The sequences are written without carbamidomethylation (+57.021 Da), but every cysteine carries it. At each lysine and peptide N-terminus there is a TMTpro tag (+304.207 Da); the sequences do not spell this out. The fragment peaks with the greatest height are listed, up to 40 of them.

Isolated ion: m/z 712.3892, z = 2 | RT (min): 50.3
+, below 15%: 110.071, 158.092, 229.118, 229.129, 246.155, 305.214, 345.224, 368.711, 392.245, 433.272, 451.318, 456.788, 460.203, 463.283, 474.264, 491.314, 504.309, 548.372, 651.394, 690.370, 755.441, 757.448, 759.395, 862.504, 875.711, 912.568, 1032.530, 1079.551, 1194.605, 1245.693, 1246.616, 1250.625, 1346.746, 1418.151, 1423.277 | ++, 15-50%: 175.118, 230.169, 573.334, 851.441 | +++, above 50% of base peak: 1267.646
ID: SVSSADVEVAR
Confidence in the match: 0.99
PTMs: only the fixed ones
Elemental formula: C53[13C]7H103N15[15N]2O22
Theoretical neutral mass: 1422.7639 Da
Precursor error: -0.0 ppm
Bond coverage: 8 of 10
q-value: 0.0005
Protein: BAR/IMD domain-containing adapter protein 2 (Baiap2, B1AZ46)
Position in protein: 510-520
Protein's organism: Mus musculus
Residues the ladder does not order: A5-D6
Fragment ions: y1-NH3 158.092, y1 175.118, y2-NH3 229.129, y2 246.155, whole tag 305.214, y3 345.224, b1 392.245, y4 474.264, b2 491.314, y5 573.334, y7 759.395, b6 851.441, y10 1032.530, b8 1079.551

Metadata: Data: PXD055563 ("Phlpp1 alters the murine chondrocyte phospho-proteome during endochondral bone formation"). Sample organism: Mus musculus. The sample: material: chondrocytes; extract: total protein (unenriched); fraction: 03. Digested with trypsin. Data acquired on Orbitrap Fusion Lumos.